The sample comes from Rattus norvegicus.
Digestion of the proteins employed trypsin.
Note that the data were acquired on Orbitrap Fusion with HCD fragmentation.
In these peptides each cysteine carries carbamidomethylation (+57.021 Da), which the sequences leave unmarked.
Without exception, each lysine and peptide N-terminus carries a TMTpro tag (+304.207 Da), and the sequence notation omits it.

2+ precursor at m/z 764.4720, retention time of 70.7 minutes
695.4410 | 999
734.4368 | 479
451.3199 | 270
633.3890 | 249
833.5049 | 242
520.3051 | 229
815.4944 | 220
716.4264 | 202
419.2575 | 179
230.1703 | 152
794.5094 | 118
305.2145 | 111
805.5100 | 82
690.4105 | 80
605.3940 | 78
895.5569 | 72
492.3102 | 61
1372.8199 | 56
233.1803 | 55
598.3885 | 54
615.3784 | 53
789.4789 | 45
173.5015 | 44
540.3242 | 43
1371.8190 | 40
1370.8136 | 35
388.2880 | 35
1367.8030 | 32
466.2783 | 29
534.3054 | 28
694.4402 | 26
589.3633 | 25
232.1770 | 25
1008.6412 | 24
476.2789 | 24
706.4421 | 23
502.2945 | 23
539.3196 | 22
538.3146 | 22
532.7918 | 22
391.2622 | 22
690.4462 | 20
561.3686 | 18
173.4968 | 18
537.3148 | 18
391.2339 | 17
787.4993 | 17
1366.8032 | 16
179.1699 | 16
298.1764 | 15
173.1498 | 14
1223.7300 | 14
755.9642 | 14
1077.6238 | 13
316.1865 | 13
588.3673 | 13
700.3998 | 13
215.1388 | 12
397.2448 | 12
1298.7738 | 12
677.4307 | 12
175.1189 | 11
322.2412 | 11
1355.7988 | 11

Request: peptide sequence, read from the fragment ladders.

At charge 2+, a precursor m/z of 764.4720 gives a neutral mass of 1526.929 Da.

For the y series, read from the C-terminus and start from water plus a proton (19.018):
y1 451.3199: +432.3021 = K(+304.21)
y2 598.3885: +147.0686 = F
y3 695.4410: +97.0525 = P
y4 794.5094: +99.0684 = V
y5 895.5569: +101.0475 = T
y6 1008.6412: +113.0843 = L/I
Delta mass, final y ion to intact peptide (MH+): 519.30 = possibly N + T, or Q + S, after taking off the terminal +304.21

The b ladder begins at 1.007 (a proton) and is read from the N-terminus:
b1 419.2575: +418.2502 = N with the terminal +304.21
b2 520.3051: +101.0476 = T
b3 633.3890: +113.0839 = L/I
b4 734.4368: +101.0478 = T
b5 833.5049: +99.0681 = V
b7 1077.6238: +244.1189 = possibly F + P, or L/I + M
Step from the last b ion to MH+ less water: 432.30 = K(+304.21)

The peptide that matches is NTITVPFK, with a calculated mass of 1526.932 Da. The masses do not tell L from I, so that choice is not read from the ladders.

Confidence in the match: 99%
Fragment ions:
| m/z | ion |
|---|---|
| 451.32 | y1 |
| 598.39 | y2 |
| 695.44 | y3 |
| 794.51 | y4 |
| 895.56 | y5 |
| 1008.64 | y6 |
| 419.26 | b1 |
| 520.31 | b2 |
| 633.39 | b3 |
| 734.44 | b4 |
| 833.50 | b5 |
| 1077.62 | b7 |
| 677.43 | y3-H2O |
| 502.29 | b2-H2O |
| 615.38 | b3-H2O |
| 716.43 | b4-H2O |
| 815.49 | b5-H2O |
| 391.26 | a1 |
| 492.31 | a2 |
| 605.39 | a3 |
| 706.44 | a4 |
| 805.51 | a5 |
| 755.96 | p-NH3++ |
| 215.14 | internal TI |
| 298.18 | internal TVP |
| 316.19 | internal TIT |
| 305.21 | cleaved tag |